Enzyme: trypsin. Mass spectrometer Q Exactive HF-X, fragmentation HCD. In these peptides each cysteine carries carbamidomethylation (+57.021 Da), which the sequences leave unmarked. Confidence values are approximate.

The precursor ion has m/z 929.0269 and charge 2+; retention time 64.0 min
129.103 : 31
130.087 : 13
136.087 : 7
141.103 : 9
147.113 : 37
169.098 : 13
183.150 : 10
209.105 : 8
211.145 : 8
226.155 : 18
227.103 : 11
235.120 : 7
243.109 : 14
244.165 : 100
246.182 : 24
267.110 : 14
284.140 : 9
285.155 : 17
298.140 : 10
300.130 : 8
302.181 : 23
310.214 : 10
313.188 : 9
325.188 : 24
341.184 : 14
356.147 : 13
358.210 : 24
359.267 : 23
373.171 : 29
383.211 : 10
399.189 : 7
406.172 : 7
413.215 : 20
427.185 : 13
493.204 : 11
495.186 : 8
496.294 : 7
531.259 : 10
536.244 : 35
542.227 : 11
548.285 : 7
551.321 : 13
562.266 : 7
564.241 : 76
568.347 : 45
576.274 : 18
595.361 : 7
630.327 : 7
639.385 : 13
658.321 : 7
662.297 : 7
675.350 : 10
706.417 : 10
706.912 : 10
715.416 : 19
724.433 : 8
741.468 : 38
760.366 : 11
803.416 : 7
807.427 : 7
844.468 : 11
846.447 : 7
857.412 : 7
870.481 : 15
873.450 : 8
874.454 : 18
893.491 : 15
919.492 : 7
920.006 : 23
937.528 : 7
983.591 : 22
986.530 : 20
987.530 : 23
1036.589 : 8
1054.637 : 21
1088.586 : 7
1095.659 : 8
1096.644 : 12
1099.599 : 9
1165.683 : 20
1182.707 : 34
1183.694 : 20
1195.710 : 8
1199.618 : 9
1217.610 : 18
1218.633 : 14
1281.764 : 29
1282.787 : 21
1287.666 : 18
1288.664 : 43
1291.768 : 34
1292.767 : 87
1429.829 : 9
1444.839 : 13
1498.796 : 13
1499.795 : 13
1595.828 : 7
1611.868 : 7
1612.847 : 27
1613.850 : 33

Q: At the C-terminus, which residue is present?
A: K, lysine.

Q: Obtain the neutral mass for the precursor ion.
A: 1856.039 Da, i.e. (m/z − 1.00728) × 2.

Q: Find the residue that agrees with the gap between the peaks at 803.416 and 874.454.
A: Gap: 71.038 | Match: alanine (A) | Residue mass: 71.037

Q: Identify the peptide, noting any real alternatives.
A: LGNQYVQANKPWVLVK
Estimated confidence: very high

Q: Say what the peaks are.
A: 129.10 y1-H2O, 130.09 y1-NH3, 147.11 y1, 246.18 y2, 285.16 b3, 300.13 internal GNQ, 359.27 y3, 383.21 internal PWV, 406.17 internal NQY, 413.22 b4, 496.29 internal PWVL, 548.29 a5, 576.27 b5, 595.36 internal PWVLV, 658.32 b6-NH3, 675.35 b6, 724.43 y6-NH3, 741.47 y6, 803.42 b7, 846.45 a8, 857.41 b8-NH3, 874.45 b8, 920.01 precursor-H2O++, 983.59 y8, 1054.64 y9, 1165.68 y10-NH3, 1182.71 y10, 1281.76 y11, 1444.84 y12, 1498.80 b13, 1499.80 b13 13C, 1611.87 b14

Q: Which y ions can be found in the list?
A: y1, y2, y3, y6, y8, y9, y10, y11 and y12.

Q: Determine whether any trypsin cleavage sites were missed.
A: No, none.